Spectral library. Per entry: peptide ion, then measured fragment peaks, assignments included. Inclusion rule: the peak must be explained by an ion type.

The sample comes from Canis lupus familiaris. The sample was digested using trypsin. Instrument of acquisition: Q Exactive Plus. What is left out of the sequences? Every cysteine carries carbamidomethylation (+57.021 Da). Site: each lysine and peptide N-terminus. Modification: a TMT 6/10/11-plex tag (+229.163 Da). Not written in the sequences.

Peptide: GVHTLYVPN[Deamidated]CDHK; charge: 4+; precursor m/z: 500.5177
110.072(1000) immonium H
133.043(60) immonium C(cam)
136.076(351) immonium Y
187.144(102) internal TL-CO
213.087(81) internal PN[Deamidated]
215.139(52) internal TL
230.170(408) intact tag
239.113(21) internal HT
249.160(53) internal LY-CO
257.171(162) y2++
262.163(341) b3++
277.155(55) internal LY
287.192(108) b1+
303.681(334) b4-H2O++
312.687(331) b4++
314.684(49) y3++
358.265(175) a2+
360.224(141) b5-H2O++
369.229(93) b5++
373.117(47) internal PN[Deamidated]C
376.276(398) y1+
385.694(34) y4-H2O++
386.260(374) b2+
394.699(218) y4++
441.758(64) b6-H2O++
443.207(26) y5-H2O++
450.764(50) b6++
452.213(181) y5++
488.145(90) internal PN[Deamidated]CD
491.292(22) b7-H2O++
491.732(96) y6-H2O++
495.328(43) a3+
496.017(39) parent-H2O++++
496.264(44) parent-NH3++++
496.512(22) parent-NH3++++ M+1
513.335(245) y2+
523.319(164) b3+
550.273(28) y7++
606.353(26) b4-H2O+
624.369(42) b4+
625.203(26) internal PN[Deamidated]CDH
628.363(81) y3+
788.398(39) y4+
900.510(22) b6+
903.420(68) y5+
1000.465(90) y6+
Probability correct: 99%

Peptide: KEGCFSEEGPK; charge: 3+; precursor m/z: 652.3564
102.055(79) immonium E
120.080(120) immonium F
133.043(133) immonium C(cam)
230.170(1000) intact tag
237.167(99) y2++
358.738(92) b2++
376.275(499) y1+
387.251(38) b3++
467.264(103) b4++
473.331(166) y2+
530.352(262) y3+
540.797(106) b5++
584.311(97) b6++
640.336(37) b7-NH3++
642.375(40) y4-NH3+
646.352(87) parent-H2O+++
648.838(165) b7++
659.388(94) y4+
713.360(115) b8++
713.860(115) b8++ M+1
741.864(87) b9++
788.420(55) y5+
875.469(64) y6+
1150.609(39) b6-NH3+
Probability correct: 99%